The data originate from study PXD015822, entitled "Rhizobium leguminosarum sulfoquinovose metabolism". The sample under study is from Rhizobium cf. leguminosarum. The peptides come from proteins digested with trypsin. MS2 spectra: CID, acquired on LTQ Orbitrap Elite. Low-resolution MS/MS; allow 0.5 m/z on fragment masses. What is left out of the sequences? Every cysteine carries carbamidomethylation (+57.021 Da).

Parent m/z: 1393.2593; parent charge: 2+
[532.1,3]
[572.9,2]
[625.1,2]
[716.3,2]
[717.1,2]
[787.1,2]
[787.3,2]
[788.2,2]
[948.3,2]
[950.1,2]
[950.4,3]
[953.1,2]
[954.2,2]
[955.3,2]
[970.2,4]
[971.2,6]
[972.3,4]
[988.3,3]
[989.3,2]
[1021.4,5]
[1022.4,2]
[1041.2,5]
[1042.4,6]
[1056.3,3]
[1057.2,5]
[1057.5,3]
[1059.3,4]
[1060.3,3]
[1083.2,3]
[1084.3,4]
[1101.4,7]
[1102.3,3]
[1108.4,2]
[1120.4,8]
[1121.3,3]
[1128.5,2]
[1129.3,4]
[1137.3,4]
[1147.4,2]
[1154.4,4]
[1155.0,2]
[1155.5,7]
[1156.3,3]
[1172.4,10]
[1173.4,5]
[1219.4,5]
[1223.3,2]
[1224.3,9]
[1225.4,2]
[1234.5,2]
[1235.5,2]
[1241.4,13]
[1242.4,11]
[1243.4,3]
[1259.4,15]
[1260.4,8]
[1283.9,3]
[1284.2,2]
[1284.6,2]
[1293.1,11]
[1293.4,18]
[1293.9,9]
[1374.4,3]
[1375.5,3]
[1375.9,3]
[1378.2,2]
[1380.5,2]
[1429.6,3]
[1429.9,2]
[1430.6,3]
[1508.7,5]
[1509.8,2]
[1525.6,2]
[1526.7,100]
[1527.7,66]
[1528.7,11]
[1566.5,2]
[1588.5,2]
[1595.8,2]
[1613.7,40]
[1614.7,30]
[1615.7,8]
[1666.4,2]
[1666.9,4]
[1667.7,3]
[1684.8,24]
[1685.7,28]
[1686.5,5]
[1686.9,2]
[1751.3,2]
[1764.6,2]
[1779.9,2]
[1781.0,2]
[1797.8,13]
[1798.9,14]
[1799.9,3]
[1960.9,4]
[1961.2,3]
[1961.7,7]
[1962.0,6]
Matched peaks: y5 at 532.1, y7 +LA at 716.3, y8 +A at 787.3, y9 +Y at 950.4, y10 +A at 1021.4, y11 +V at 1120.4, y12 +V at 1219.4, y15 +PPL at 1526.7, y16 +S at 1613.7, y17 +A at 1684.8, y18 +L at 1797.8, y19 +Y at 1960.9, y25²⁺ at 1293.4, b9 at 988.3, b10 +L at 1101.4, b11 +A at 1172.4, b12 +S at 1259.4, b17 at 1764.6, y15-H2O at 1508.7, y18-H2O at 1779.9, b9-H2O at 970.2, b9-NH3 at 971.2, b10-NH3 at 1084.3, b11-H2O at 1154.4, b11-NH3 at 1155.5, b12-H2O at 1241.4, b9-NH3+i at 972.3, b9+i at 989.3, y10+i at 1022.4, y11+i at 1121.3, b11-NH3+i at 1156.3, b11+i at 1173.4, b12+i at 1260.4, y15+i at 1527.7, y16+i at 1614.7, y17+i at 1685.7, y18-H2O+i at 1781.0, y18+i at 1798.9
Leading candidate: ISPDVQANYLASPPLVVAYALAGTVQK
Assignment confidence: 0.99
Lower-ranked matches: none in contention
Modifications: none | Molecular formula: C128H205N31O38 | Calculated mass: 2784.5062 Da | Intensity explained: 69% | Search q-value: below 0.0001 | Precursor neutral mass: 2784.504 Da